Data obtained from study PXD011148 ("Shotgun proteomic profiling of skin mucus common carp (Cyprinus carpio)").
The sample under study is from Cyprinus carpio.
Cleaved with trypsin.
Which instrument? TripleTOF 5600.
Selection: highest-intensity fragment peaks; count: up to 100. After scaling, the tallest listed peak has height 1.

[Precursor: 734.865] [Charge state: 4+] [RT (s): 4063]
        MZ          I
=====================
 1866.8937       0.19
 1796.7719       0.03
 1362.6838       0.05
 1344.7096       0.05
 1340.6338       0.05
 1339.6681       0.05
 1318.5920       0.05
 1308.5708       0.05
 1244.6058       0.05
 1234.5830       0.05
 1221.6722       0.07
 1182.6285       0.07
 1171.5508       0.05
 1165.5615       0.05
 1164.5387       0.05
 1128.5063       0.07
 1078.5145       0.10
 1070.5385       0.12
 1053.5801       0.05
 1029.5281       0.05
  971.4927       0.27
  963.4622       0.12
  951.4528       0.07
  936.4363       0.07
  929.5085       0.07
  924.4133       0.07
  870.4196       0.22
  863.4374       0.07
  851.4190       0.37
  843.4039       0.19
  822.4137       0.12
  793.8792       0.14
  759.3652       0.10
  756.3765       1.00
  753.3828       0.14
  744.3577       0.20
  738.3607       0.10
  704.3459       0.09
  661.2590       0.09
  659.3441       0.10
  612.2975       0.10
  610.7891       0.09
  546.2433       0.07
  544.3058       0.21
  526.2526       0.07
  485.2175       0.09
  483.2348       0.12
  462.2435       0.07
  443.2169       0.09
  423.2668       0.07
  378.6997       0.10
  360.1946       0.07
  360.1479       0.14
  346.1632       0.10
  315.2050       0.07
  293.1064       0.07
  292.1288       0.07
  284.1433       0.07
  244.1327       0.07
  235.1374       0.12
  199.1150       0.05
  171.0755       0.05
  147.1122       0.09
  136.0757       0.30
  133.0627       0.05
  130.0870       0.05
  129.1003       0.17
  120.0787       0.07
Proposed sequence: TPHFFKPGM[Oxidation]PFDVSVYVTNPDQTPAK (90%)
PTMs: oxidation on M9 | Matched intensity: 45% | Bonds covered: 10 of 25 | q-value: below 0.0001 | Precursor neutral mass: 2935.431 Da | Order taken from the database: T1-F4, F5-V13, S14-Y16, Q22-T23, P24-A25
Peak annotations: 756.3765 [y7], 136.0757 [immonium Y], 971.4927 [y9], 870.4196 [y8], 544.3058 [y5], 843.4039 [b15-H2O++], 1866.8937 [b16], 793.8792 [b14-H2O++], 483.2348 [b4], 1070.5385 [y10], 378.6997 [y7++], 612.2975 [b5-H2O], 659.3441 [y6], 759.3652 [b13++], 147.1122 [y1], 120.0787 [immonium F], 315.2050 [y3], 130.0870 [y1-NH3]